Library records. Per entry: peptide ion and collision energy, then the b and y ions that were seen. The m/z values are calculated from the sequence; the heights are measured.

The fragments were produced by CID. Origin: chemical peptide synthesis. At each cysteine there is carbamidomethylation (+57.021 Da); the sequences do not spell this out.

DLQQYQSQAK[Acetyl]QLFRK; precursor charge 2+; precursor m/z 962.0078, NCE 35
303.214 60 <y(2)>
357.177 80 <b(3)>
450.282 140 <y(3)>
466.787 20 <y(7)++>
485.235 110 <b(4)>
530.817 20 <y(8)++>
563.366 300 <y(4)>
574.333 20 <y(9)++>
616.799 20 <b(10)++>
638.362 30 <y(10)++>
648.299 210 <b(5)>
680.828 10 <b(11)++>
691.425 400 <y(5)>
719.894 160 <y(11)++>
776.357 110 <b(6)>
783.923 230 <y(12)++>
810.904 20 <b(13)++>
847.952 210 <y(13)++>
861.531 410 <y(6)>
863.389 60 <b(7)>
888.955 80 <b(14)++>
904.494 819 <y(14)++>
932.568 450 <y(7)>
991.448 50 <b(8)>
1060.626 290 <y(8)>
1062.485 100 <b(9)>
1147.658 999 <y(9)>
1232.591 140 <b(10)>
1275.717 739 <y(10)>
1360.649 60 <b(11)>
1438.780 509 <y(11)>
1473.733 120 <b(12)>
1566.839 170 <y(12)>
1620.802 50 <b(13)>
1694.897 10 <y(13)>
1776.903 30 <b(14)>

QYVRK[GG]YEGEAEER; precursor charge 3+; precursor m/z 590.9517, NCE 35
175.119 30 <y(1)>
292.129 20 <b(2)>
304.162 460 <y(2)>
345.656 90 <y(6)++>
391.198 20 <b(3)>
395.222 20 <b(5)++>
410.178 50 <y(7)++>
433.204 140 <y(3)>
476.754 80 <b(6)++>
491.709 60 <y(8)++>
504.241 350 <y(4)>
541.275 160 <b(7)++>
547.299 559 <b(4)>
569.786 50 <b(8)++>
612.778 60 <y(9)++>
633.284 120 <y(5)>
634.307 70 <b(9)++>
669.826 30 <b(10)++>
690.305 999 <y(6)>
690.829 599 <y(10)++>
734.347 120 <b(11)++>
740.363 250 <y(11)++>
798.868 20 <b(12)++>
819.348 400 <y(7)>
821.895 30 <y(12)++>
982.411 20 <y(8)>

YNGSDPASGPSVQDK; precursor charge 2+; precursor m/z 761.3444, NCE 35
262.140 30 <y(2)>
278.114 70 <b(2)>
335.135 30 <b(3)>
390.198 80 <y(3)>
422.167 20 <b(4)>
489.267 30 <y(4)>
493.251 70 <y(10)++>
537.194 320 <b(5)>
550.765 20 <y(11)++>
576.299 20 <y(5)>
622.791 90 <y(13)++>
673.352 120 <y(6)>
679.813 50 <y(14)++>
705.284 130 <b(7)>
730.373 350 <y(7)>
792.316 110 <b(8)>
817.405 250 <y(8)>
849.337 50 <b(9)>
888.442 40 <y(9)>
985.495 999 <y(10)>
1100.522 130 <y(11)>
1132.491 80 <b(12)>
1187.554 40 <y(12)>
1244.575 150 <y(13)>
1260.549 30 <b(13)>
1375.576 30 <b(14)>

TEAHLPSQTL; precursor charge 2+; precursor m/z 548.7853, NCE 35
231.098 50 <b(2)>
233.150 250 <y(2)>
302.135 20 <b(3)>
325.169 10 <b(6)++>
361.208 30 <y(3)>
368.685 20 <b(7)++>
432.714 80 <b(8)++>
439.194 360 <b(4)>
448.240 30 <y(4)>
483.238 999 <b(9)++>
498.261 30 <y(9)++>
552.278 20 <b(5)>
649.330 40 <b(6)>
658.377 20 <y(6)>
736.362 40 <b(7)>
795.436 10 <y(7)>
864.421 480 <b(8)>
866.473 100 <y(8)>
965.469 90 <b(9)>

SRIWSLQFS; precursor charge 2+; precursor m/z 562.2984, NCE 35
244.140 20 <b(2)>
253.118 280 <y(2)>
357.224 50 <b(3)>
381.177 110 <y(3)>
436.243 60 <b(7)++>
494.261 100 <y(4)>
509.777 999 <b(8)++>
518.782 40 <y(8)++>
543.304 250 <b(4)>
581.293 100 <y(5)>
630.336 90 <b(5)>
743.420 210 <b(6)>
767.372 30 <y(6)>
871.478 519 <b(7)>
880.456 40 <y(7)>
1018.547 30 <b(8)>

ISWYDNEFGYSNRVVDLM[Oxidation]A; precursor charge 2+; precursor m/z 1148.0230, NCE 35
350.174 32 <y(3)>
387.203 11 <b(3)>
465.201 200 <y(4)>
550.266 11 <b(4)>
564.270 63 <y(5)>
663.338 126 <y(6)>
665.293 95 <b(5)>
758.859 21 <y(13)++>
779.336 105 <b(6)>
816.857 63 <b(13)++>
819.439 105 <y(7)>
866.392 84 <b(14)++>
873.394 32 <y(15)++>
908.378 179 <b(7)>
915.926 126 <b(15)++>
933.482 379 <y(8)>
954.925 32 <y(16)++>
973.439 210 <b(16)++>
1020.514 925 <y(9)>
1029.981 116 <b(17)++>
1047.965 431 <y(17)++>
1055.447 105 <b(8)>
1091.481 221 <y(18)++>
1103.499 999 <b(18)++>
1112.468 294 <b(9)>
1183.578 221 <y(10)>
1240.599 967 <y(11)>
1275.532 189 <b(10)>
1362.564 11 <b(11)>
1387.667 484 <y(12)>
1516.710 42 <y(13)>
1630.753 179 <y(14)>
1632.708 294 <b(13)>
1731.776 179 <b(14)>
1745.780 158 <y(15)>
1830.845 873 <b(15)>
1908.843 32 <y(16)>
1945.871 116 <b(16)>

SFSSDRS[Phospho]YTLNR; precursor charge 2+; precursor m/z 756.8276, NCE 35
235.108 30 <b(2)>
289.162 150 <y(2)>
322.140 60 <b(3)>
402.246 220 <y(3)>
409.172 20 <b(4)>
417.181 40 <y(6)++>
424.153 30 <b(7)++>
495.232 430 <y(7)++>
503.294 999 <y(4)>
524.199 190 <b(5)>
552.745 80 <y(8)++>
556.208 70 <b(9)++>
612.750 150 <b(10)++>
639.777 539 <y(10)++>
666.357 659 <y(5)>
669.772 110 <b(11)++>
680.300 340 <b(6)>
713.312 300 <y(11)++>
833.355 20 <y(6)>
847.298 150 <b(7)>
989.456 350 <y(7)>
1010.362 40 <b(8)>
1104.483 40 <y(8)>
1111.409 90 <b(9)>
1224.493 70 <b(10)>
1338.536 100 <b(11)>

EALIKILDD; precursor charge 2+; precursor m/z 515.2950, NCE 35
201.087 40 <b(2)>
249.072 320 <y(2)>
314.171 50 <b(3)>
358.713 20 <y(6)++>
362.156 80 <y(3)>
415.255 110 <y(7)++>
427.255 50 <b(4)>
448.776 20 <b(8)++>
450.774 10 <y(8)++>
475.240 110 <y(4)>
603.335 999 <y(5)>
668.434 20 <b(6)>
716.419 210 <y(6)>
781.518 90 <b(7)>
829.503 90 <y(7)>
896.545 30 <b(8)>

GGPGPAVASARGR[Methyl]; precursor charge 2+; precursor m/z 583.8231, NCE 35
189.135 40 <y(1)>
212.103 30 <b(3)>
246.156 40 <y(2)>
269.124 140 <b(4)>
316.185 20 <y(6)++>
365.720 50 <y(7)++>
366.177 50 <b(5)>
401.238 30 <y(8)++>
402.257 30 <y(3)>
437.214 140 <b(6)>
449.764 420 <y(9)++>
461.249 80 <b(11)++>
473.294 70 <y(4)>
478.275 60 <y(10)++>
489.759 230 <b(12)++>
526.802 999 <y(11)++>
536.283 160 <b(7)>
555.312 480 <y(12)++>
560.326 220 <y(5)>
607.320 100 <b(8)>
631.363 360 <y(6)>
694.352 40 <b(9)>
730.432 110 <y(7)>
765.389 60 <b(10)>
801.469 50 <y(8)>
898.522 140 <y(9)>
921.490 70 <b(11)>
955.543 100 <y(10)>
978.512 110 <b(12)>